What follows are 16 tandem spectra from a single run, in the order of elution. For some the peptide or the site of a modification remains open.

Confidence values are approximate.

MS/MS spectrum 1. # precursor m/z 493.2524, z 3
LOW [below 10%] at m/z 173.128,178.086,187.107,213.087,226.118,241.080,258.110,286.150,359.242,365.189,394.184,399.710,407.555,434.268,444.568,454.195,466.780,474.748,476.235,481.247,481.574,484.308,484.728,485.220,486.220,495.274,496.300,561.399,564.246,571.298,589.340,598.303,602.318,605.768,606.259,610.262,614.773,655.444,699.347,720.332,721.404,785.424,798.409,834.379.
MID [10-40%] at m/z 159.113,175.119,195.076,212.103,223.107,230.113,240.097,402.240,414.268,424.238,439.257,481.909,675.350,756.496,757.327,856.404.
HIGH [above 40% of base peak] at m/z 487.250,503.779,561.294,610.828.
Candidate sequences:
  QEVDERPQHALR (very strong)
Modifications: none | Monoisotopic mass: 1476.7433 Da | Termini: one end was not made by the enzyme
Fragment annotation: y1 at 175.119; y3 at 359.242; y4 at 496.300; y6 at 721.404; y7 2+ at 439.257; y8 2+ at 503.779; y9 2+ at 561.294; y10 2+ at 610.828; y10 3+ at 407.555; y11 2+ at 675.350; b2 at 258.110; y8-NH3 2+ at 495.274; y10-NH3 2+ at 602.318; b2-H2O at 240.097; b2-NH3 at 241.080; b4-H2O at 454.195; a2 at 230.113; p-H2O 3+ at 487.250; int(PQ) at 226.118; int(ER) at 286.150

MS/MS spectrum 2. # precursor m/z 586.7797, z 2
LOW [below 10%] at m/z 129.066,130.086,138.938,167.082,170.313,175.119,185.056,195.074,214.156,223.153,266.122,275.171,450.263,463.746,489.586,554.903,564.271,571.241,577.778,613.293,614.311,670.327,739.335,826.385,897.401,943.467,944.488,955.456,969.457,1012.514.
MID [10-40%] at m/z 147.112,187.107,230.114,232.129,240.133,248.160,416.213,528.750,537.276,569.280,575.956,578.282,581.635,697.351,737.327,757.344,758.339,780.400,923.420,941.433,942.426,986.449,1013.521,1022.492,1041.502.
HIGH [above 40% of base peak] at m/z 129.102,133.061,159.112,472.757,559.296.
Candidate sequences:
  SVTSTHGSPSVN (very strong)
Modifications: none | Monoisotopic mass: 1171.5469 Da | Termini: one end was not made by the enzyme
Fragment annotation: y1 at 133.061; y2 at 232.129; y4 at 416.213; y10 at 986.449; b2 at 187.107; b6 at 613.293; b8 at 757.344; b10 at 941.433; b8-H2O at 739.335; b10-H2O at 923.420; b11-H2O at 1022.492; a2 at 159.112; p-H2O 2+ at 577.778

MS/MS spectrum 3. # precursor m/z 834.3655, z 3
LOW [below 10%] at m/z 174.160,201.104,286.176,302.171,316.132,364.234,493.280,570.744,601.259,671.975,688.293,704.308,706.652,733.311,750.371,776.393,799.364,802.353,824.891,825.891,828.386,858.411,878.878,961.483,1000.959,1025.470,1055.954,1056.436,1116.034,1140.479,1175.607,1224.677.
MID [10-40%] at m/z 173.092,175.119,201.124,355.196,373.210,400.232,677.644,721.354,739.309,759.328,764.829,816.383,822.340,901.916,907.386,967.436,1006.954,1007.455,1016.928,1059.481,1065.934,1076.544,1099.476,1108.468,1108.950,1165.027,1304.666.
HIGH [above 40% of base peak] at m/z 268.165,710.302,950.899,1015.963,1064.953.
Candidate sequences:
  ATLSPMSGLDSVSDSGEGRSS[Phospho]PQR (moderate)
  ATLSPMSGLDSVSDSGEGRS[Phospho]SPQR (very weak)
  ATLSPMSGLDSVSDS[Phospho]GEGRSSPQR (very weak)
Fragment annotation, assuming the first: y1 at 175.119; y3 at 400.232; y10 at 1140.479; y10 2+ at 570.744; y14 2+ at 764.829; y15 2+ at 822.340; y16 2+ at 878.878; y17 2+ at 907.386; y18 2+ at 950.899; y20 2+ at 1064.953; y21 2+ at 1108.468; y21 3+ at 739.309; b2 at 173.092; b3 at 286.176; b4 at 373.210; y18-H3PO4 2+ at 901.916; y19-H3PO4 2+ at 967.436; y20-H3PO4 2+ at 1015.963; y20-H2O 2+ at 1055.954; y20-NH3 2+ at 1056.436; y21-H3PO4 2+ at 1059.481; b3-H2O at 268.165; b4-H2O at 355.196; int(LS) at 201.124; int(TLS) at 302.171; int(SPM) at 316.132

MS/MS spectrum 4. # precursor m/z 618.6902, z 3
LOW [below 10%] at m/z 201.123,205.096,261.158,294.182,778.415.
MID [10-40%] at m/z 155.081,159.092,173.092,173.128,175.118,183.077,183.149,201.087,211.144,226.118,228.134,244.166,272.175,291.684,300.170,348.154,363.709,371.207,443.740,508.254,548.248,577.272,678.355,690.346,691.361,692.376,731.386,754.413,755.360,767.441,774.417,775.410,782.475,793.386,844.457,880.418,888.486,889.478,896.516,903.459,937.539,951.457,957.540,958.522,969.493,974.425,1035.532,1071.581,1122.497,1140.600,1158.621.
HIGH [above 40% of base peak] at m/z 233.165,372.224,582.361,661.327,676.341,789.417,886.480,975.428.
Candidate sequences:
  IKDTLC[Carbamidomethyl]LINSIPLPQK as its M+1 isotope (strong)
Modifications: carbamidomethylation on C6 | Monoisotopic mass: 1852.0492 Da
Fragment annotation: y3 at 372.224; y5 at 582.361; y5 2+ at 291.684; y7 at 782.475; y8 at 896.516; b6 at 731.386; b7 at 844.457; b8 at 957.540; b9 at 1071.581; b10 at 1158.621; b10-H2O at 1140.600

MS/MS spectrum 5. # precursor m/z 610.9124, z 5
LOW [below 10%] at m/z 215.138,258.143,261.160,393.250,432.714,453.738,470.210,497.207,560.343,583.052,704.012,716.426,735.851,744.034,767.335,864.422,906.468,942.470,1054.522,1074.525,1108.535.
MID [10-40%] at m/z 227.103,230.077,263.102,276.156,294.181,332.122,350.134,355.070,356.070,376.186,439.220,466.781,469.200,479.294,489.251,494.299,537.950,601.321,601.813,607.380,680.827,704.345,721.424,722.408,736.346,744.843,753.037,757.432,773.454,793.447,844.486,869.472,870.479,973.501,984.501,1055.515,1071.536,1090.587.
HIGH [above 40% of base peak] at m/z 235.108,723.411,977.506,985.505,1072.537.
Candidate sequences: unassigned

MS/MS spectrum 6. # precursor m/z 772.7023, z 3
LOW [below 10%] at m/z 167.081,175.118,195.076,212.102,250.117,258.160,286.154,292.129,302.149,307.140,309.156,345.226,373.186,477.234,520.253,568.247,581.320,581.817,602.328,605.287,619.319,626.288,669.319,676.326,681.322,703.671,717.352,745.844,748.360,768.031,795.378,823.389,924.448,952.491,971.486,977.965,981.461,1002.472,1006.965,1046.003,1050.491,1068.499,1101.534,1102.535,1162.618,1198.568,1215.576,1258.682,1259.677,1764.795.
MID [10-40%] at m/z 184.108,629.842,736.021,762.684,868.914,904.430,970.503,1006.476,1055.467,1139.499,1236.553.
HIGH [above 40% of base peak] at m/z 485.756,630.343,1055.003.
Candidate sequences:
  PGASTATTISDVFSGTFAGAGESGK (strong)
Modifications: none | Monoisotopic mass: 2315.0917 Da
Fragment annotation: y5 at 477.234; y7 at 605.287; y8 at 676.326; y9 at 823.389; y10 at 924.448; y11 at 981.461; y12 at 1068.499; y13 at 1215.576; y22 2+ at 1046.003; b11 at 1002.472; b12 at 1101.534; y12-H2O at 1050.491; b8-H2O at 669.319; b12 M+1 at 1102.535

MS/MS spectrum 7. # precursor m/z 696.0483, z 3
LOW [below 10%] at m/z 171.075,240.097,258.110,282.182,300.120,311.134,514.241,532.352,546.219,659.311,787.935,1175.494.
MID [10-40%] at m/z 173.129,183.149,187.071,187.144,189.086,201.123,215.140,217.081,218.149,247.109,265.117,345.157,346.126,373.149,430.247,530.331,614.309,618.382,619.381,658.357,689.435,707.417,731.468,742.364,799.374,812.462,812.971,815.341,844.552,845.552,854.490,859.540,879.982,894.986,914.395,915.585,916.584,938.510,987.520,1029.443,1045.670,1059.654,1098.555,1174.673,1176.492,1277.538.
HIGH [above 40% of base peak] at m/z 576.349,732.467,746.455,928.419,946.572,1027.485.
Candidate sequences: no reliable match

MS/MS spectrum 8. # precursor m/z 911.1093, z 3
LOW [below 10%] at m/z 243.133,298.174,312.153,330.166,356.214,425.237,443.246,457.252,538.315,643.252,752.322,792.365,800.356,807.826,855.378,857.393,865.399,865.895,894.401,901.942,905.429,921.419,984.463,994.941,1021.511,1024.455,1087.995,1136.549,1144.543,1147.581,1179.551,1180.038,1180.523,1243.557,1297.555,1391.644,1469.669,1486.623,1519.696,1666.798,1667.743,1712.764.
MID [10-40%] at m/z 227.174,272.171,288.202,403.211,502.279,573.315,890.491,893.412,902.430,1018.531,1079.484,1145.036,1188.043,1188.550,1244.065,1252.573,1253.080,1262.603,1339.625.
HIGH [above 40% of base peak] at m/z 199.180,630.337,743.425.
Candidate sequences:
  LLESLQENHFQEDEQFLGAVMPR as its M+1 isotope (strong)
  LLESLQEN[Deamidated]HFQEDEQFLGAVMPR (very weak)
Modifications: none | Monoisotopic mass: 2729.3119 Da
Fragment annotation, assuming the first: y2 at 272.171; y3 at 403.211; y4 at 502.279; y5 at 573.315; y6 at 630.337; y7 at 743.425; y8 at 890.491; y9 at 1018.531; y10 at 1147.581; y11 at 1262.603; y12 at 1391.644; y13 at 1519.696; y14 at 1666.798; y15 2+ at 902.430; y18 2+ at 1087.995; y19 2+ at 1144.543; y20 2+ at 1188.043; y21 2+ at 1252.573; b2 at 227.174; b3 at 356.214; b4 at 443.246; b13 2+ at 792.365; b14 at 1712.764; y4-NH3 2+ at 243.133; y15-H2O 2+ at 893.412; y18-NH3 2+ at 1079.484; y20-NH3 2+ at 1179.551; y21-H2O 2+ at 1243.557; y21-NH3 2+ at 1244.065; b4-H2O at 425.237; b5-H2O at 538.315; a2 at 199.180; int(LES-H2O) at 312.153; int(LES) at 330.166; y19 2+ M+1 at 1145.036; y20 2+ M+1 at 1188.550; y21 2+ M+1 at 1253.080

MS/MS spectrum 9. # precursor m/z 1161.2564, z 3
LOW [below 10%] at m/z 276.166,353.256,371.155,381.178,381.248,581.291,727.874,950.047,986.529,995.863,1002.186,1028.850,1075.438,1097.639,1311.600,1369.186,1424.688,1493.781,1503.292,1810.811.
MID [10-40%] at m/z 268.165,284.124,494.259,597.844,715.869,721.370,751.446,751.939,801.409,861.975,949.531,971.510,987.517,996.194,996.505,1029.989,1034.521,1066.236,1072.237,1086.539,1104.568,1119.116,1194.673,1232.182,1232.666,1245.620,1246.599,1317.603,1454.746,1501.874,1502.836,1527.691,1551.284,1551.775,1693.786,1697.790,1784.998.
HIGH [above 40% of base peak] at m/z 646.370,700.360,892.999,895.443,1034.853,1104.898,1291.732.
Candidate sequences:
  GIPLPTGDTS[Phospho]PEPELLPGEPLPPPKEVINGNVK (moderate)
Fragment annotation: y10 at 1097.639; y11 at 1194.673; y11 2+ at 597.844; y12 at 1291.732; y12 2+ at 646.370; y14 at 1501.874; y14 2+ at 751.446; y17 at 1784.998; y17 2+ at 892.999; y18 2+ at 949.531; y21 2+ at 1119.116; y23 2+ at 1232.182; y29 2+ at 1551.284; y31 3+ at 1104.568; b3 at 268.165; b4 at 381.248; b16 at 1697.790; a4 at 353.256; int(PGE) at 284.124; int(PTGD) at 371.155; int(PGEP) at 381.178; int(PGEPL) at 494.259; int(PLPTGD) at 581.291; y31 3+ M+1 at 1104.898; y29 2+ M+1 at 1551.775

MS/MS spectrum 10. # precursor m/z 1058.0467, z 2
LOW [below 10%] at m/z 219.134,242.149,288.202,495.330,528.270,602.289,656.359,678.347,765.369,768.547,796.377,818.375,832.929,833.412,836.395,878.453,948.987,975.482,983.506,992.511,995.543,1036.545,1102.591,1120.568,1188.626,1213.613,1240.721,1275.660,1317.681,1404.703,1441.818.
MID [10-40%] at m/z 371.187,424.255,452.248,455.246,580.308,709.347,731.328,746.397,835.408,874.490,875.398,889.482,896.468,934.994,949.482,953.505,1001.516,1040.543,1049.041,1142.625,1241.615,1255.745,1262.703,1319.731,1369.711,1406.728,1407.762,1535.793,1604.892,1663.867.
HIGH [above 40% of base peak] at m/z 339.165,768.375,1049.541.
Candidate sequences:
  LSARIFGEVARPTDSKSMK with a sodium ion in place of a proton (+21.982 Da) (unlocalised) (very weak)
Fragment annotation: y5 at 580.308; y7 at 796.377; y9 at 1049.541; y10 at 1120.568; y18 2+ at 1001.516; b8 at 896.468; b9 at 995.543; b12 at 1319.731; b14 at 1535.793; y15-H2O 2+ at 835.408; y17-H2O 2+ at 948.987; y17-NH3 2+ at 949.482; y18-H2O 2+ at 992.511; b8-H2O at 878.453; p-H2O 2+ at 1049.041

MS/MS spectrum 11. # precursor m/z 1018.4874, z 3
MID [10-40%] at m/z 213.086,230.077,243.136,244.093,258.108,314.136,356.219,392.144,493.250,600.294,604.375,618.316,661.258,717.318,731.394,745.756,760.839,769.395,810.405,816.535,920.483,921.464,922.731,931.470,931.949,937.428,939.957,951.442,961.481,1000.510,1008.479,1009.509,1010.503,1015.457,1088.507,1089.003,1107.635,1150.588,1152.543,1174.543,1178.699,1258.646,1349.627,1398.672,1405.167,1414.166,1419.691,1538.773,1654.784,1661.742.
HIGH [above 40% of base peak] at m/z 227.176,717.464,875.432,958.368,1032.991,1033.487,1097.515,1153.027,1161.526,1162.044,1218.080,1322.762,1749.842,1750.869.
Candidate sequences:
  LLEDFLQEGEEPDEDDAYQVLSTLKR as its M+1 isotope (moderate)
  LLEDFLQ[Deamidated]EGEEPDEDDAYQVLSTLKR (very weak)
Fragment annotation, assuming the first: y5 at 604.375; y6 at 717.464; y7 at 816.535; y9 at 1107.635; y10 at 1178.699; y13 2+ at 769.395; y15 at 1749.842; y15 2+ at 875.432; y16 2+ at 939.957; y18 2+ at 1032.991; y19 2+ at 1097.515; y20 2+ at 1161.526; y21 2+ at 1218.080; b2 at 227.176; b3 at 356.219; b5 at 618.316; b6 at 731.394; b10 at 1174.543; y19-H2O 2+ at 1088.507; y19-NH3 2+ at 1089.003; y20-H2O 2+ at 1152.543; y20-NH3 2+ at 1153.027; b5-H2O at 600.294; int(PD) at 213.086; int(LE) at 243.136; int(QE) at 258.108; int(EDF) at 392.144; y18 2+ M+1 at 1033.487

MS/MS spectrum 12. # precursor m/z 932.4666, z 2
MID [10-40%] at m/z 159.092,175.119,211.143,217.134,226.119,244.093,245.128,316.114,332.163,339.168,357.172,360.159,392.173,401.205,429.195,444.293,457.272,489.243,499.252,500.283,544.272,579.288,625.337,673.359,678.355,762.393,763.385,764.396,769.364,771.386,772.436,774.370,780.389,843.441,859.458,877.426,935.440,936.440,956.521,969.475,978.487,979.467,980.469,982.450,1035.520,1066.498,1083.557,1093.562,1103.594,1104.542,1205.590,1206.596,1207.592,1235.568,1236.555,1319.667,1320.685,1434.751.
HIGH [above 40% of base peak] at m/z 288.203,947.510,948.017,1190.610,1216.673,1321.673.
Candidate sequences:
  EADIIMSFIGQSAPDIR as its M+1 isotope (very strong)
Modifications: none | Monoisotopic mass: 1861.9244 Da
Fragment annotation: y1 at 175.119; y2 at 288.203; y4 at 500.283; y8 at 843.441; y9 at 956.521; y10 at 1103.594; y11 at 1190.610; y12 at 1321.673; y13 at 1434.751; b3 at 316.114; b4 at 429.195; b11 at 1205.590; a4 at 401.205; int(IMS) at 332.163; b11 M+1 at 1206.596; b11 M+2 at 1207.592

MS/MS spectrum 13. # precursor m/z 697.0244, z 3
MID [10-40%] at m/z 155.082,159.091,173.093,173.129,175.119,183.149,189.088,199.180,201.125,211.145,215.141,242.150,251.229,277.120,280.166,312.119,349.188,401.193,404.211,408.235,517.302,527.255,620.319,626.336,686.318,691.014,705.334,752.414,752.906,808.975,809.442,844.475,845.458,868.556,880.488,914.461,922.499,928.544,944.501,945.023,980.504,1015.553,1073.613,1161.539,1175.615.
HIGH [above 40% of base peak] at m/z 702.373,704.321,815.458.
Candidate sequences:
  QAFEDIPLC[Carbamidomethyl]SILGQIQEK (strong)
Modifications: carbamidomethylation on C9 | Monoisotopic mass: 2088.0561 Da | Termini: one end was not made by the enzyme
Fragment annotation: y3 at 404.211; y4 at 517.302; y6 at 702.373; y7 at 815.458; y7 2+ at 408.235; y8 at 928.544; y10 at 1175.615; b6 at 704.321; b8 at 914.461; b10 at 1161.539; b6-H2O at 686.318; p-H2O 3+ at 691.014

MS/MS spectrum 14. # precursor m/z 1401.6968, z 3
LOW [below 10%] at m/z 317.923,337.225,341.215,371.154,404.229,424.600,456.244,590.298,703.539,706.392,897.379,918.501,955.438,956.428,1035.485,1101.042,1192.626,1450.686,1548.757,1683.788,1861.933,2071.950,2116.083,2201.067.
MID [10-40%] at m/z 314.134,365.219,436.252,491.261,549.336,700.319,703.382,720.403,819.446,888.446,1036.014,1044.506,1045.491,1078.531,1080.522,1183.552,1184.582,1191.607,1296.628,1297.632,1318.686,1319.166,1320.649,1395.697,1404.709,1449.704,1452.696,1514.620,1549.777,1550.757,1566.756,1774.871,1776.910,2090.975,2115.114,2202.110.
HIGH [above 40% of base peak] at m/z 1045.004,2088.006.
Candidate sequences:
  IQVDEDPSADLLVGNPGPLAIPESPEVEELC[Carbamidomethyl]VSQISWAK as its M+1 isotope (strong)
Modifications: carbamidomethylation on C31 | Monoisotopic mass: 4201.0777 Da
Fragment annotation: y3 at 404.229; y4 at 491.261; y7 at 819.446; y8 at 918.501; y9 at 1078.531; y10 at 1191.607; y11 at 1320.649; y12 at 1449.704; y13 at 1548.757; y15 at 1774.871; y16 at 1861.933; y18 at 2088.006; y18 2+ at 1044.506; y19 at 2201.067; y19 2+ at 1101.042; y24 2+ at 1318.686; b3 at 341.215; b4 at 456.244; b6 at 700.319; b9 at 955.438; b11 at 1183.552; b12 at 1296.628; b13 at 1395.697; b14 at 1452.696; b15 at 1566.756; b21 at 2115.114; y18-H2O 2+ at 1035.485; y21-NH3 2+ at 1184.582; int(PES) at 314.134; int(PGPL) at 365.219; int(DPSA) at 371.154; int(PGPLA) at 436.252; int(PGPLAI) at 549.336; y18 2+ M+1 at 1045.004; b12 M+1 at 1297.632

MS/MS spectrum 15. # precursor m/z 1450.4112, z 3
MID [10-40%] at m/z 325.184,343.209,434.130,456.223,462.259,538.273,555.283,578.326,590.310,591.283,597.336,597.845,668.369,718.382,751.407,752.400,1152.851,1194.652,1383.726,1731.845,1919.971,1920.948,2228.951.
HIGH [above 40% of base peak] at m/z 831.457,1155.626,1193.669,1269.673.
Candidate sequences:
  INNNVLTIDQANDLVTTVFNEVTSSFDLNPQVLQQLDSK as its M+2 isotope (moderate)
  INNNVLTIDQAN[Deamidated]DLVTTVFNEVTSSFDLNPQVLQQLDSK as its M+1 isotope (very weak)
  INNNVLTIDQANDLVTTVFN[Deamidated]EVTSSFDLNPQVLQQLDSK as its M+1 isotope (very weak)
Fragment annotation, assuming the first: y4 at 462.259; y5 at 590.310; y6 at 718.382; y7 at 831.457; y10 at 1155.626; y10 2+ at 578.326; y11 at 1269.673; y17 at 1919.971; b4 at 456.223; b5 at 555.283; b6 at 668.369; b7-H2O at 751.407; b7-NH3 at 752.400; int(LNP) at 325.184

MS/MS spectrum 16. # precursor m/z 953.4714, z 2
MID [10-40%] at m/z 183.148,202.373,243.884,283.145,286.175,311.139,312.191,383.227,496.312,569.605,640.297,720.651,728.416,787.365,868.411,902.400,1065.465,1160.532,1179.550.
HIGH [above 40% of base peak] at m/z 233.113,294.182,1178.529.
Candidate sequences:
  YFTDLFDYLPLTALVD (strong)
Modifications: none | Monoisotopic mass: 1904.9448 Da | Termini: one end was not made by the enzyme
Fragment annotation: y2 at 233.113; y7 at 728.416; b2 at 311.139; b5 at 640.297; b6 at 787.365; b7 at 902.400; b8 at 1065.465; b9 at 1178.529; b9-H2O at 1160.532; a2 at 283.145; int(LTA) at 286.175; int(PLT-H2O) at 294.182; int(PLT) at 312.191; int(PLTA) at 383.227; int(PLTAL) at 496.312

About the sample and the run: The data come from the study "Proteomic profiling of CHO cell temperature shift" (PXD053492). The material is from Cricetulus griseus. The study asks how lowering culture temperature changes the proteome of a monoclonal antibody-producing CHO-K1 cell line. Shake-flask cultures were grown at 37 °C, and after 48 h some flasks were shifted to 31 °C while the others stayed at 37 °C. Cells were sampled for label-free LC-MS/MS proteomics. Experimental condition: strain: CHO-K1 (monoclonal antibody producing); material: cells; medium: SFM-II; treatment: 37 °C (no shift). The sample was digested using trypsin. Peptides were fragmented with HCD and the spectra were recorded on Orbitrap Eclipse.